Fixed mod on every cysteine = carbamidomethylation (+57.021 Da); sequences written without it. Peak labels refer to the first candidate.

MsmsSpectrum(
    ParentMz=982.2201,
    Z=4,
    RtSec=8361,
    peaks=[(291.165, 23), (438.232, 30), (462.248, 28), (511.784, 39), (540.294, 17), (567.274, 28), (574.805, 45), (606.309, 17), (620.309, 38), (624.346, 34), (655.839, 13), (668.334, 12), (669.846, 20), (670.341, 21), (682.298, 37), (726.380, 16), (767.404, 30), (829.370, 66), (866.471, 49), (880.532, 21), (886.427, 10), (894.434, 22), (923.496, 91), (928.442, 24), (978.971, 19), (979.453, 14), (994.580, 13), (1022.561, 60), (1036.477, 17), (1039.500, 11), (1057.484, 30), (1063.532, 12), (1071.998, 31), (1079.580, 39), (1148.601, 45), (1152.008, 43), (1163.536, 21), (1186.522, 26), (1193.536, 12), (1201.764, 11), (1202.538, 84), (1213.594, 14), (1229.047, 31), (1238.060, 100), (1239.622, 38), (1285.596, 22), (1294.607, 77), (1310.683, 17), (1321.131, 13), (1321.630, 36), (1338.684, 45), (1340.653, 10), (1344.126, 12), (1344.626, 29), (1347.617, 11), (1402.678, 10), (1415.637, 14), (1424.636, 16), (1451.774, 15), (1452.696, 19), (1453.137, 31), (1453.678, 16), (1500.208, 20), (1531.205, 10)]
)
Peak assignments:
y3 +SGK 291.17
y4 +F 438.23
y5 +E 567.27
y6 +D 682.30
y7 +F 829.37
y8 +V 928.44
y9 +E 1057.48
y10 +E 1186.52
y11 +V 1285.60
y17^2+ 978.97
y18^2+ +D 1036.48
y19^2+ +A 1072.00
y20^2+ +C 1152.01
y21^2+ +T 1202.54
y22^2+ +A 1238.06
y23^2+ +L 1294.61
y24^2+ +V 1344.13
b6 668.33
b7 +V 767.40
b8 +V 866.47
b9 +G 923.50
b9^2+ 462.25
b10 +V 1022.56
b10^2+ 511.78
b11 +G 1079.58
b11^2+ 540.29
b12 +C 1239.62
b12^2+ 620.31
b13 +V 1338.68
b13^2+ 669.85
b14 +L 1451.77
b14^2+ 726.38
b25^2+ 1321.13
b32^3+ 1163.54
y21-H2O^2+ 1193.54
y22-H2O^2+ 1229.05
y25-NH3^2+ 1415.64
a13 1310.68
b13^2+ iso1 670.34
b25^2+ iso1 1321.63
y24^2+ iso1 1344.63
Call: EGIRPDVVGVGCVLATCADADRISEVEEVFDEFSGK
Est. probability: 99%
Mods: only the fixed ones
Elemental formula: C167H265N45O60S2
Bonds covered: 23 of 35
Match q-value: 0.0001
Order not shown by the fragments: E1-D6, A20-E25, S34-K36

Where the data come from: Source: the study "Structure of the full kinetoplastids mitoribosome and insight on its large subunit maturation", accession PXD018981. Species in the dataset: Leishmania tarentolae and Trypanosoma cruzi cruzi. Proteolysis was carried out with trypsin. Analysis was carried out on Q Exactive.